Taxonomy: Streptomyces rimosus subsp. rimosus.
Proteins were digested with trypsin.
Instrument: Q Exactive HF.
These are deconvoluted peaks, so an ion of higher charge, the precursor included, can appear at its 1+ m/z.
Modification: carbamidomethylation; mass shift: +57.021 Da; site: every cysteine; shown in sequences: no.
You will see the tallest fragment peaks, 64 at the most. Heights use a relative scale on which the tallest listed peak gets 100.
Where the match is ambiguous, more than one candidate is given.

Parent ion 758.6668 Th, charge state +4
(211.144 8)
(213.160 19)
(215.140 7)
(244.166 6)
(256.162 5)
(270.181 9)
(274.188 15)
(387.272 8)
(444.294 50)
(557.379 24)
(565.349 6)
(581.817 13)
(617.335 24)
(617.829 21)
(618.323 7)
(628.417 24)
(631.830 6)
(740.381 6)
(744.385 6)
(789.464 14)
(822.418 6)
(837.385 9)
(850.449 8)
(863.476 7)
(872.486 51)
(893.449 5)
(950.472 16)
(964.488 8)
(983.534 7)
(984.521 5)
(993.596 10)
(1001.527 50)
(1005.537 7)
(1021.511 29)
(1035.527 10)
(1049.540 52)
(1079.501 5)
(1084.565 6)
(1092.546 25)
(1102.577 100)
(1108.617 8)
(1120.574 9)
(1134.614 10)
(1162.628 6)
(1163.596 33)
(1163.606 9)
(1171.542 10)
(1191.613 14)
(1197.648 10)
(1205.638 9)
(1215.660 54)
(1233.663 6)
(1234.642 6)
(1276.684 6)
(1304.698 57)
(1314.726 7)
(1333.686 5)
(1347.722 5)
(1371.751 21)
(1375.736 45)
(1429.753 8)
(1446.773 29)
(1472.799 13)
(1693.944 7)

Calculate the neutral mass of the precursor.
3030.638 Da, where the mass equals 4 times (m/z − 1.00728).

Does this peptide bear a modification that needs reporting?
No reportable modification.

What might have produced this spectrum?
1. LVGAAAGHSVGELAAAALTGVLTEDEALGLVR - secure, 99%

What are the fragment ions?
274.188: y2, 387.272: y3, 444.294: y4, 557.379: y5, 628.417: y6, 872.486: y8, 1001.527: y9, 1102.577: y10, 1215.660: y11, 1314.726: y12, 1371.751: y13, 1472.799: y14, 213.160: b2, 270.181: b3, 863.476: b10, 1049.540: b12, 1162.628: b13, 581.817: b13++, 1233.663: b14, 617.335: b14++, 1304.698: b15, 1375.736: b16, 1446.773: b17, 1084.565: y10-H2O, 1197.648: y11-H2O, 215.140: int(LT)

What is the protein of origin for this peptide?
[acyl-carrier-protein] S-malonyltransferase (fabD, A0ABY3Z7P4), residues 84 to 115.

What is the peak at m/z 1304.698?
It is b15 at m/z 1304.698: the first 15 residues (LVGAAAGHSVGELAA), charge 1+.

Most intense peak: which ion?
The ion y10 accounts for m/z 1102.577: the last 10 residues (TEDEALGLVR), charge 1+.

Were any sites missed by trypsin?
No.